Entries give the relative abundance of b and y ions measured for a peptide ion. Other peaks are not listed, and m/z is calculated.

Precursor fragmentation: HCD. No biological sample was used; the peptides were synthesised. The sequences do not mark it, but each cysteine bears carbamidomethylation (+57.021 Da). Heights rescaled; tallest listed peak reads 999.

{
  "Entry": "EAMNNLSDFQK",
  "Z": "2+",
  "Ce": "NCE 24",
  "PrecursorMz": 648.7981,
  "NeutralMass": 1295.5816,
  "peakList": [[147.113,230,"y1"],[201.087,300,"b2"],[275.171,110,"y2"],[332.127,80,"b3"],[422.240,160,"y3"],[446.170,40,"b4"],[483.238,80,"y8++"],[537.267,240,"y4"],[548.758,370,"y9++"],[560.213,50,"b5"],[584.277,50,"y10++"],[624.299,999,"y5"],[673.297,60,"b6"],[737.383,430,"y6"],[760.329,10,"b7"],[851.426,360,"y7"],[875.356,20,"b8"],[965.469,470,"y8"],[1096.509,220,"y9"],[1150.483,20,"b10"],[1167.546,20,"y10"]]
}

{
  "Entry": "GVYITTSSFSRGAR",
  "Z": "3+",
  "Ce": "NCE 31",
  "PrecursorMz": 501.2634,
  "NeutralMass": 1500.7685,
  "peakList": [[157.097,50,"b2"],[175.119,30,"y1"],[320.160,110,"b3"],[390.709,10,"y7++"],[434.225,50,"y8++"],[484.749,140,"y9++"],[535.273,999,"y10++"],[591.815,470,"y11++"],[664.336,20,"b13++"],[673.347,569,"y12++"]]
}

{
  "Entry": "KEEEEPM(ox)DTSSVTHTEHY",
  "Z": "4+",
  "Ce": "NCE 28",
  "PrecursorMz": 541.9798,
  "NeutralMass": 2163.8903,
  "peakList": [[182.081,150,"y1"],[258.145,30,"b2"],[319.140,40,"y2"],[323.140,10,"b5++"],[343.648,40,"y5++"],[371.666,100,"b6++"],[387.187,40,"b3"],[394.172,40,"y6++"],[443.706,20,"y7++"],[445.184,40,"b7++"],[448.183,10,"y3"],[487.222,90,"y8++"],[507.549,999,"y13+++"],[516.230,100,"b4"],[530.738,310,"y9++"],[549.230,60,"y4"],[553.221,20,"b9++"],[581.262,200,"y10++"],[638.776,559,"y11++"],[645.273,579,"b5"],[686.289,50,"y5"],[712.293,120,"y12++"],[742.325,20,"b6"],[760.820,100,"y13++"],[787.337,90,"y6"],[886.405,20,"y7"],[973.437,20,"y8"],[1004.388,10,"b8"],[1060.469,20,"y9"]]
}

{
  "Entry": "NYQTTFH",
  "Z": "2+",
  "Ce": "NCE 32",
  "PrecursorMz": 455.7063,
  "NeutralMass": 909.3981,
  "peakList": [[156.077,999,"y1"],[278.114,120,"b2"],[303.145,400,"y2"],[404.193,190,"y3"],[406.172,50,"b3"],[505.241,360,"y4"],[633.299,150,"y5"]]
}

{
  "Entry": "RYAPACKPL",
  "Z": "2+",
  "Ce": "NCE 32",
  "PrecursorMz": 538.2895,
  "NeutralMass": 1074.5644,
  "peakList": [[229.155,999,"y2"],[244.634,10,"b4++"],[280.153,20,"b5++"],[320.172,10,"b2"],[357.250,40,"y3"],[391.209,80,"b3"],[472.742,160,"b8++"],[559.299,200,"b5"],[719.329,380,"b6"],[756.407,30,"y7"],[847.424,969,"b7"]]
}

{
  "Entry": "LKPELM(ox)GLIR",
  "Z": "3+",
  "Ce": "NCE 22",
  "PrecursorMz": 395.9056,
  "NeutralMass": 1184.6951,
  "peakList": [[175.119,40,"y1"],[242.186,140,"b2"],[288.203,120,"y2"],[291.186,20,"b5++"],[303.176,80,"y5++"],[359.718,30,"y6++"],[364.704,40,"b6++"],[401.287,40,"y3"],[458.309,490,"y4"],[468.282,50,"b4"],[472.765,999,"y8++"],[536.813,440,"y9++"],[581.366,60,"b5"],[605.344,90,"y5"],[718.428,60,"y6"],[785.423,20,"b7"],[847.471,30,"y7"]]
}

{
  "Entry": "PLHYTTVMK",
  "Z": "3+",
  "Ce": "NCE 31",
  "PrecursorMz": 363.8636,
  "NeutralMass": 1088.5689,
  "peakList": [[147.113,839,"y1"],[174.605,120,"b3++"],[211.144,30,"b2"],[256.137,60,"b4++"],[278.153,999,"y2"],[306.661,130,"b5++"],[348.203,869,"b3"],[377.222,250,"y3"],[440.223,220,"y7++"],[478.269,340,"y4"],[496.765,30,"y8++"],[511.266,170,"b4"],[579.317,290,"y5"],[713.362,150,"b6"],[742.380,210,"y6"]]
}

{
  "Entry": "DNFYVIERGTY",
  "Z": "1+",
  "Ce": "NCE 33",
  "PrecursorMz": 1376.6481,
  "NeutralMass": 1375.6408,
  "peakList": [[230.077,270,"b2"],[377.146,819,"b3"],[496.251,460,"y4"],[540.209,589,"b4"],[625.294,80,"y5"],[639.277,430,"b5"],[738.378,50,"y6"],[752.361,60,"b6"],[837.446,90,"y7"],[881.404,60,"b7"],[1000.510,80,"y8"],[1037.505,270,"b8"],[1094.526,70,"b9"],[1147.578,60,"y9"],[1195.574,70,"b10"],[1261.621,999,"y10"]]
}

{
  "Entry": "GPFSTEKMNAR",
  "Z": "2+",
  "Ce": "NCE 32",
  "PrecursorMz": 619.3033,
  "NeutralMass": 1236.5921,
  "peakList": [[155.081,599,"b2"],[175.119,160,"y1"],[246.156,30,"y2"],[302.150,170,"b3"],[360.199,100,"y3"],[389.182,110,"b4"],[425.216,30,"y7++"],[468.732,220,"y8++"],[491.239,280,"y4"],[542.266,110,"y9++"],[590.793,240,"y10++"],[748.377,410,"y6"],[849.425,529,"y7"],[936.457,999,"y8"],[1083.525,549,"y9"]]
}

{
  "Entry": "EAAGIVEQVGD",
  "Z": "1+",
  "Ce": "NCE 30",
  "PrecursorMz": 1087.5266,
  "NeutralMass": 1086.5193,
  "peakList": [[290.135,180,"y3"],[329.146,509,"b4"],[418.193,170,"y4"],[442.230,999,"b5"],[541.298,490,"b6"],[670.341,280,"b7"],[798.399,460,"b8"],[897.468,200,"b9"]]
}

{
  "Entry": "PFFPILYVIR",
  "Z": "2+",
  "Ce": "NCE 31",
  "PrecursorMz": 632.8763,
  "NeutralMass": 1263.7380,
  "peakList": [[175.119,40,"y1"],[245.128,669,"b2"],[387.271,20,"y3"],[392.197,120,"b3"],[437.281,110,"y7++"],[510.816,80,"y8++"],[550.335,80,"y4"],[663.419,120,"y5"],[776.503,80,"y6"],[873.556,999,"y7"],[1020.624,360,"y8"],[1167.693,100,"y9"]]
}

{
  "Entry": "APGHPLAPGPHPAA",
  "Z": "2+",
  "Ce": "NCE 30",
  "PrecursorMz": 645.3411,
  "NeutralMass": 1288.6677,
  "peakList": [[161.092,10,"y2"],[169.097,140,"b2"],[258.145,450,"y3"],[363.178,659,"b4"],[395.204,10,"y4"],[448.243,20,"b10++"],[460.230,30,"b5"],[464.256,50,"y10++"],[492.257,30,"y5"],[516.772,260,"b11++"],[532.785,160,"y11++"],[549.278,20,"y6"],[561.296,100,"y12++"],[565.299,80,"b12++"],[573.314,80,"b6"],[600.817,140,"b13++"],[609.823,190,"y13++"],[644.352,190,"b7"],[646.331,370,"y7"],[717.368,100,"y8"],[798.426,60,"b9"],[830.452,40,"y9"],[895.478,20,"b10"],[927.505,999,"y10"],[1032.537,280,"b11"],[1064.564,20,"y11"],[1121.585,60,"y12"]]
}

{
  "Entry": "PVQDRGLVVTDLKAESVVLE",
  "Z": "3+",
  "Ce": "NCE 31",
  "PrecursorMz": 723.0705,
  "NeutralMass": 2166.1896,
  "peakList": [[148.060,669,"y1"],[197.128,60,"b2"],[261.145,999,"y2"],[325.187,30,"b3"],[360.213,40,"y3"],[383.714,40,"b7++"],[433.248,130,"b8++"],[440.214,30,"b4"],[482.782,50,"b9++"],[533.306,20,"b10++"],[590.820,150,"b11++"],[647.362,50,"b12++"],[653.337,20,"b6"],[711.409,50,"b13++"],[746.928,130,"b14++"],[766.421,120,"b7"],[811.449,150,"b15++"],[854.965,190,"b16++"],[865.489,290,"b8"],[874.488,20,"y8"],[904.499,400,"b17++"],[954.033,300,"b18++"],[964.557,270,"b9"],[1065.605,70,"b10"],[1180.632,170,"b11"],[1293.716,190,"b12"],[1421.811,30,"b13"]]
}

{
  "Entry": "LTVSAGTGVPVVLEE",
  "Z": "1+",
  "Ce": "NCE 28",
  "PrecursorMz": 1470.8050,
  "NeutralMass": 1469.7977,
  "peakList": [[277.103,30,"y2"],[390.187,30,"y3"],[401.239,10,"b4"],[472.277,20,"b5"],[489.255,60,"y4"],[529.298,20,"b6"],[630.346,20,"b7"],[685.377,999,"y6"],[687.367,130,"b8"],[784.445,40,"y7"],[786.436,210,"b9"],[841.467,20,"y8"],[883.488,20,"b10"],[942.514,10,"y9"],[982.557,50,"b11"],[999.536,40,"y10"],[1070.573,20,"y11"],[1081.625,30,"b12"],[1157.605,10,"y12"],[1194.709,20,"b13"]]
}